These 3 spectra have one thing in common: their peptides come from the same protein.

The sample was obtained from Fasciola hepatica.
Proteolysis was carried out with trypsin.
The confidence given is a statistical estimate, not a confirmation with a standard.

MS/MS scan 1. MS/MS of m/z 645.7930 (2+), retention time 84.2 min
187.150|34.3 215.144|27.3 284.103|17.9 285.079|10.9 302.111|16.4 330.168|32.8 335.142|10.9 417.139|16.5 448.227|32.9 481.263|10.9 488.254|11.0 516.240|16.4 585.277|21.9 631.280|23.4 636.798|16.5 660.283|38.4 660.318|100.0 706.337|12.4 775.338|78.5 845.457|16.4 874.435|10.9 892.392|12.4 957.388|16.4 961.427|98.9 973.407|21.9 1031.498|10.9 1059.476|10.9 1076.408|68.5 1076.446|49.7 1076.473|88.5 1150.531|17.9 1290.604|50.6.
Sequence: TLDWDPDLC(+57.02)R [99%]
Interpreted peaks:
330.168	b3
417.139	DWD internal
448.227	y3
488.254	a4
516.240	b4
631.280	b5
636.798	p-H2O++
660.318	y5
775.338	y6
961.427	y7
1076.446	y8

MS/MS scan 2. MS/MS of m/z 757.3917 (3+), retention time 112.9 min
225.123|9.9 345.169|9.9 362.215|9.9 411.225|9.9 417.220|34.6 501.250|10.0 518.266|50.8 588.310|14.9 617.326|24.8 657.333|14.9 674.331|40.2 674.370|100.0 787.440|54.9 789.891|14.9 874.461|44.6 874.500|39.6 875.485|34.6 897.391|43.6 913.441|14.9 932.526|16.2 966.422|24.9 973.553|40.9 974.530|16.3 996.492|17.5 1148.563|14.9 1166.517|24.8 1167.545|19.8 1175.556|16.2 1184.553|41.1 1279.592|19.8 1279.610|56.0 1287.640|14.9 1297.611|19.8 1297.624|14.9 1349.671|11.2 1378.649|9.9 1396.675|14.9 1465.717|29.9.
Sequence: (-17.03)-QIEDQGKDLSSIVSLGVTNQR [99%]
Interpreted peaks:
225.123	b2
417.220	y3
501.250	y4-NH3
518.266	y4
617.326	y5
657.333	y6-NH3
674.370	y6
787.440	y7
789.891	b15-H2O++
874.461	y8
897.391	b8
973.553	y9
1166.517	b11-H2O
1184.553	b11
1279.610	b12-H2O
1297.624	b12
1396.675	b13
1465.717	b14-H2O

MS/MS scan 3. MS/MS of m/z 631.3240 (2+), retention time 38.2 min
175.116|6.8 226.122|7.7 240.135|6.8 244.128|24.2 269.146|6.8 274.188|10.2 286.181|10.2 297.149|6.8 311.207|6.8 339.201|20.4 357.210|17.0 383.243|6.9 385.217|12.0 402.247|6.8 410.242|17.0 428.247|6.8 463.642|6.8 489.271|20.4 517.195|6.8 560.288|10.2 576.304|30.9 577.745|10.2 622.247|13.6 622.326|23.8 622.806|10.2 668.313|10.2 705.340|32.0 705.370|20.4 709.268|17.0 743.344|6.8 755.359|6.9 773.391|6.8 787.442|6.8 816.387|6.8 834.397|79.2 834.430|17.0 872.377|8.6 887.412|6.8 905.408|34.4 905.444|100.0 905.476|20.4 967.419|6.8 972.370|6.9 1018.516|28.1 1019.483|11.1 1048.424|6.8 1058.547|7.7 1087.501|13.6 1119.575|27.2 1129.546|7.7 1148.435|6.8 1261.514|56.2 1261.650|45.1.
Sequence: AATLAEESSQVR [99%]
Interpreted peaks:
175.116	y1
226.122	b3-H2O
244.128	b3
274.188	y2
339.201	b4-H2O
357.210	b4
385.217	y3-NH3
402.247	y3
410.242	b5-H2O
428.247	b5
489.271	y4
560.288	y10++
576.304	y5
622.326	p-H2O++
622.806	p-NH3++
668.313	b7-H2O
705.340	y6
755.359	b8-H2O
816.387	y7-H2O
834.397	y7
887.412	y8-H2O
905.444	y8
1018.516	y9
1119.575	y10

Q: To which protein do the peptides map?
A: glycerol kinase (D915_007889, A0A4E0R224).

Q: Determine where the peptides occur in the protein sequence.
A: QIEDQGKDLSSIVSLGVTNQR (71-91), TLDWDPDLCR (207-216), AATLAEESSQVR (424-435).

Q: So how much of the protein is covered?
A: 43 of 581 residues covered (7%).